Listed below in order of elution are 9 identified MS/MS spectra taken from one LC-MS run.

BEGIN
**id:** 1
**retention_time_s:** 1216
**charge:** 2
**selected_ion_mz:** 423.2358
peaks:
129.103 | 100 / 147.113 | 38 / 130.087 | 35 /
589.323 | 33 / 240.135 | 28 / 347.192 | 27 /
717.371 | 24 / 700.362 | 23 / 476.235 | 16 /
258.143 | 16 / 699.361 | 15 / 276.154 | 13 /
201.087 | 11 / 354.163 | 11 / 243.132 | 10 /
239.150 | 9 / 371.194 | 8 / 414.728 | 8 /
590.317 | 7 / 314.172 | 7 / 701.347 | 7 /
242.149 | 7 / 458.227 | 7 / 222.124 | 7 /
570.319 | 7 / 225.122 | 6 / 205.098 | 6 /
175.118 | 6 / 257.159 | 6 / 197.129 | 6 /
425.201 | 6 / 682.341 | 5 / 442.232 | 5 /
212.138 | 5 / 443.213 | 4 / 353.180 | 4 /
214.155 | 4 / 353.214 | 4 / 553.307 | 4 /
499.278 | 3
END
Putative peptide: KQLEAEK
ID confidence: 0.90
Elemental formula: C36H64N10O13
Interpreted peaks: 129.103: y1-H2O, 130.087: y1-NH3, 147.113: y1, 201.087: internal-EA, 214.155: internal-QL-CO, 225.122: internal-LE-H2O, 239.150: b2-H2O, 240.135: b2-NH3, 242.149: internal-QL, 243.132: internal-LE, 257.159: b2, 258.143: y2-H2O, 276.154: y2, 314.172: internal-LEA, 347.192: y3, 353.214: b3-NH3, 414.728: parent-NH3++, 443.213: internal-LEAE, 458.227: y4-H2O, 476.235: y4, 499.278: b4, 553.307: b5-NH3, 570.319: b5, 589.323: y5, 682.341: b6-NH3, 699.361: b6, 700.362: y6-NH3, 717.371: y6

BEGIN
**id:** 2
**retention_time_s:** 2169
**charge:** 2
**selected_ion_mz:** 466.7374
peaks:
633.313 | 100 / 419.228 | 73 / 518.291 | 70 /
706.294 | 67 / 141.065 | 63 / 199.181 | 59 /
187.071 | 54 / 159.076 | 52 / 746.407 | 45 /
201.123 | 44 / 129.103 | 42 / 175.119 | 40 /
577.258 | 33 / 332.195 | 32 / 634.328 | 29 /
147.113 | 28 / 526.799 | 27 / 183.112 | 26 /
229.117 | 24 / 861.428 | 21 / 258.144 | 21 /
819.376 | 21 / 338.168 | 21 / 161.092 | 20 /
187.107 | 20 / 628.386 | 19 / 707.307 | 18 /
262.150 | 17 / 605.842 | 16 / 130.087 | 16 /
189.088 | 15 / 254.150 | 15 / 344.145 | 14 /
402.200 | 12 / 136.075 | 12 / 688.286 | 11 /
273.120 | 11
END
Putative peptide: ADLDVSGQK
ID confidence: 0.99
Elemental formula: C38H65N11O16; Source protein: AHNAK nucleoprotein (Ahnak, A0ABK0LFP9)
Interpreted peaks: 129.103: y1-H2O, 130.087: y1-NH3, 147.113: y1, 159.076: a2, 187.071: b2, 187.107: internal-VS, 201.123: internal-DL-CO, 229.117: internal-DL, 258.144: y2-NH3, 273.120: internal-SGQ, 332.195: y3, 344.145: internal-DLD, 402.200: y4-NH3, 419.228: y4, 518.291: y5, 633.313: y6, 746.407: y7, 861.428: y8

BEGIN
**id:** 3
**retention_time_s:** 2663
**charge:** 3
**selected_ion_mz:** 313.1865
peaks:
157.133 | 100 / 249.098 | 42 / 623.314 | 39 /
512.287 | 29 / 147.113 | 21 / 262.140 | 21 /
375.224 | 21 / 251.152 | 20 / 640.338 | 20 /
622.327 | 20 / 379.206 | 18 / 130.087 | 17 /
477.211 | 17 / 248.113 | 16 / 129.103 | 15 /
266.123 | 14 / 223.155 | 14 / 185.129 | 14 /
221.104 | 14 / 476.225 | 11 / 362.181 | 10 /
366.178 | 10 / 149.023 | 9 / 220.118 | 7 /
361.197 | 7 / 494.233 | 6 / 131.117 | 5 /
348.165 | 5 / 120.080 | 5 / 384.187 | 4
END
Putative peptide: IAIQHLDK
ID confidence: 0.99
Elemental formula: C42H72N12O12
Interpreted peaks: 129.103: y1-H2O, 130.087: y1-NH3, 147.113: y1, 157.133: a2, 185.129: b2, 223.155: internal-HL-CO, 251.152: internal-HL, 262.140: y2, 266.123: internal-QH, 366.178: internal-HLD, 375.224: y3, 512.287: y4, 622.327: y5-H2O, 623.314: y5-NH3, 640.338: y5

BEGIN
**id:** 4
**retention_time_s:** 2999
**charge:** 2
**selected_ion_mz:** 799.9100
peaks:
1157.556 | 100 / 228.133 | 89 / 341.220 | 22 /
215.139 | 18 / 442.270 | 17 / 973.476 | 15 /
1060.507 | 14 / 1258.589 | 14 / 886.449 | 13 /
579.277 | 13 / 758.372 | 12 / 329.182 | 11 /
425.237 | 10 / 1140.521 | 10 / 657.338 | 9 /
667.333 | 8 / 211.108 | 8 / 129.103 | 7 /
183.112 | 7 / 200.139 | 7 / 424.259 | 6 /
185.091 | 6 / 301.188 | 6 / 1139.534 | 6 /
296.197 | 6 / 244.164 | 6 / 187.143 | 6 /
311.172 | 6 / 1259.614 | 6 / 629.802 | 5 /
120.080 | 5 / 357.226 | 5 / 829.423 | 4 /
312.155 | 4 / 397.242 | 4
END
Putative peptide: LNITPSSGATGNNAGPK
ID confidence: 0.99
Elemental formula: C66H111N21O25
Interpreted peaks: 129.103: y1-H2O, 185.091: internal-PS, 187.143: internal-IT-CO, 200.139: a2, 211.108: b2-NH3, 215.139: internal-IT, 228.133: b2, 244.164: y2, 301.188: y3, 311.172: internal-NIT-H2O, 329.182: internal-NIT, 341.220: b3, 424.259: b4-H2O, 425.237: b4-NH3, 442.270: b4, 579.277: y13++, 629.802: y14++, 657.338: y7, 758.372: y8, 829.423: y9, 886.449: y10, 973.476: y11, 1060.507: y12, 1139.534: y13-H2O, 1140.521: y13-NH3, 1157.556: y13, 1258.589: y14

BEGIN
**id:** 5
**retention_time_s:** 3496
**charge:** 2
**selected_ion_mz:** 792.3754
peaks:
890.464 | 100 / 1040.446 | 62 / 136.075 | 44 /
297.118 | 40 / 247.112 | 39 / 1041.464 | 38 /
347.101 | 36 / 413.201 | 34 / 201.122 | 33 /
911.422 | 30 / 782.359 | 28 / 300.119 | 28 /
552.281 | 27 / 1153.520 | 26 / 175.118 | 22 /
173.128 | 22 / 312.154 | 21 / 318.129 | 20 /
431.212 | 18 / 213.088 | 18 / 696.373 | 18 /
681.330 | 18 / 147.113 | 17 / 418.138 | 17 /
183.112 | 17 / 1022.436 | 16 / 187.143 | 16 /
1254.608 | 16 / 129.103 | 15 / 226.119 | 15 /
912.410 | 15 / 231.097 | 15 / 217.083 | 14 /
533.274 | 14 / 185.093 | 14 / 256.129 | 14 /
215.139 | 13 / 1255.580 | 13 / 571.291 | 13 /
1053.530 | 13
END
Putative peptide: LSETIEETEGNSFK
ID confidence: 0.99
Elemental formula: C67H106N16O28
Interpreted peaks: 129.103: y1-H2O, 147.113: y1, 173.128: a2, 183.112: b2-H2O, 201.122: b2, 300.119: internal-SET-H2O, 312.154: b3-H2O, 318.129: internal-SET, 413.201: b4-H2O, 431.212: b4, 552.281: y5, 681.330: y6, 782.359: y7, 911.422: y8, 1022.436: y9-H2O, 1040.446: y9, 1153.520: y10, 1254.608: y11

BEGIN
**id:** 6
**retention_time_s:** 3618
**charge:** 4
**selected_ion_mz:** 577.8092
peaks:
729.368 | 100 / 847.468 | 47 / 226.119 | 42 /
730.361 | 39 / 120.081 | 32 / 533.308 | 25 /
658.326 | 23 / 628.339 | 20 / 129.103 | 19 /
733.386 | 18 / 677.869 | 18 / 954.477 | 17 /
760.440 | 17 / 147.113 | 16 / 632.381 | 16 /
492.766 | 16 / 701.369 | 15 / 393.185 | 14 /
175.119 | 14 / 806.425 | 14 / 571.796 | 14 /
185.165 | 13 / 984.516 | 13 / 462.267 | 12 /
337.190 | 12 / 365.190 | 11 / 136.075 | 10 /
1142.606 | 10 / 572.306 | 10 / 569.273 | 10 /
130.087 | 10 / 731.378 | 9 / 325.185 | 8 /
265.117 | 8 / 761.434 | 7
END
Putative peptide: TGPHPPAAPQVLSAHSQVATVSR
ID confidence: 0.99
Elemental formula: C100H162N32O31; Source protein: PDZ and LIM domain 5 (Pdlim5, A0A8I6ADM7)
Interpreted peaks: 175.119: y1, 226.119: internal-PQ, 325.185: internal-PQV, 337.190: internal-PPAA, 365.190: b8++, 393.185: b4, 462.267: y4, 492.766: y9++, 533.308: y5, 569.273: b6-H2O, 571.796: y11++, 628.339: y12++, 632.381: y6, 658.326: b7, 677.869: y13++, 701.369: a8, 729.368: b8, 731.378: b15++, 733.386: y14-NH3++, 760.440: y7, 847.468: y8, 954.477: b10, 984.516: y9, 1142.606: y11

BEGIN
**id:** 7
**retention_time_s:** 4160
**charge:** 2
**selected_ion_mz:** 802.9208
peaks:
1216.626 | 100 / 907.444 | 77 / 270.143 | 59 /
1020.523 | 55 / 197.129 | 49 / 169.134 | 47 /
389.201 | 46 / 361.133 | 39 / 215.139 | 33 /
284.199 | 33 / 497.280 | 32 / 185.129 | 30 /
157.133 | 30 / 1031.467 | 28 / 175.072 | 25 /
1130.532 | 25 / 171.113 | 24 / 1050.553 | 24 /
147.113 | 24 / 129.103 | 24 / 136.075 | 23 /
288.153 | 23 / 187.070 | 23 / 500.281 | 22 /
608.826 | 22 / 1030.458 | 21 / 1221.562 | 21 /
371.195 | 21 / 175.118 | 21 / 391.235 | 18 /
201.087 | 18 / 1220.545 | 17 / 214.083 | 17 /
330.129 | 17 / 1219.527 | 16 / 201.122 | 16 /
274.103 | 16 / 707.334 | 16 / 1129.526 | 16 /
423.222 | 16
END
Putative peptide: SSLTPVLGTESDATVK
ID confidence: 0.90
Elemental formula: C68H117N17O27; Source protein: Myosin light chain kinase, smooth muscle (Mylk, D3ZFU9)
Interpreted peaks: 129.103: y1-H2O, 147.113: y1, 175.072: b2, 270.143: b3-H2O, 274.103: internal-SDA, 288.153: b3, 371.195: b4-H2O, 389.201: b4, 608.826: y12++, 907.444: y9, 1020.523: y10, 1216.626: y12

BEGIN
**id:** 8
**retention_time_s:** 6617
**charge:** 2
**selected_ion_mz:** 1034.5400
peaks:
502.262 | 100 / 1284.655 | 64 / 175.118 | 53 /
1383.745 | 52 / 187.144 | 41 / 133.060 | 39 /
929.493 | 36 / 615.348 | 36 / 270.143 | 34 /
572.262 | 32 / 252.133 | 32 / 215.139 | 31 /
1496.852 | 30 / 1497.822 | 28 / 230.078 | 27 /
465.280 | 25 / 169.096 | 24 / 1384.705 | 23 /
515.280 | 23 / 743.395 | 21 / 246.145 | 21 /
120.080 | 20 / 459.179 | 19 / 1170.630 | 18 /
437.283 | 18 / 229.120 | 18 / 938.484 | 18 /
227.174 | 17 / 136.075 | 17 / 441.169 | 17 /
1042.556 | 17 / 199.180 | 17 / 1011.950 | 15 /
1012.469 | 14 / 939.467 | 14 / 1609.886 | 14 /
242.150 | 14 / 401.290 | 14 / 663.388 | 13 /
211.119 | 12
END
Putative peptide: DNTQLLVNQLWQLPTER
ID confidence: 0.99
Elemental formula: C91H146N26O29; Source protein: Ribosome biogenesis regulatory protein homolog (Rrs1, A1A5P2)
Interpreted peaks: 175.118: y1, 199.180: internal-LL-CO, 227.174: internal-LL, 230.078: b2, 242.150: internal-QL, 441.169: b4-H2O, 459.179: b4, 502.262: y4, 572.262: b5, 615.348: y5, 743.395: y6, 929.493: y7, 1042.556: y8, 1170.630: y9, 1284.655: y10, 1383.745: y11, 1496.852: y12, 1609.886: y13

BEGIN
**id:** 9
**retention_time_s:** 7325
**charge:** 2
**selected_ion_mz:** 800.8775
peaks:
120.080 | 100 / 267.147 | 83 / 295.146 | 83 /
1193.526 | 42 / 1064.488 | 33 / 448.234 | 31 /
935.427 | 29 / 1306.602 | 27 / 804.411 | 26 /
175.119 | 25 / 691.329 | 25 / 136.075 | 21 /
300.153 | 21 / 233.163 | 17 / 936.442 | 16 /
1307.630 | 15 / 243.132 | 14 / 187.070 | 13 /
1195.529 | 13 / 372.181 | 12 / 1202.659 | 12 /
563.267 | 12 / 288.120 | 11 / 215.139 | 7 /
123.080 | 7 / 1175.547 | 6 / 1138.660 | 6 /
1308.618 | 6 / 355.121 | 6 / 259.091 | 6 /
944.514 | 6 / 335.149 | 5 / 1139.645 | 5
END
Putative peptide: FFIEEMIQDLC[Carbamidomethyl]R
ID confidence: 0.99
Elemental formula: C71H109N17O21S2; Source protein: UDP-glucose 4-epimerase (Gale, P18645)
Interpreted peaks: 120.080: imm. F, 175.119: y1, 215.139: internal-IE-CO, 243.132: internal-IE, 259.091: internal-EE, 267.147: a2, 295.146: b2, 335.149: y2, 448.234: y3, 563.267: y4, 691.329: y5, 804.411: y6, 935.427: y7, 1064.488: y8, 1193.526: y9, 1306.602: y10

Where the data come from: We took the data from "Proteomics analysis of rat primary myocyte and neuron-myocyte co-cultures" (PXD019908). The biological material was derived from Rattus norvegicus. The study asks how sympathetic neurons affect cardiomyocyte network dynamics and conduction, using neonatal rat cardiomyocyte monocultures and sympathetic stellate neuron–cardiomyocyte co-cultures. Label-free proteomics compared co-cultures with myocyte monocultures. Only the co-culture runs are in this set. Conditions of this sample: material: neonatal cardiomyocyte and sympathetic neuron co-culture cells; treatment: co-culture with sympathetic stellate neurons. Protease for the digest: trypsin. Data acquired on Q Exactive.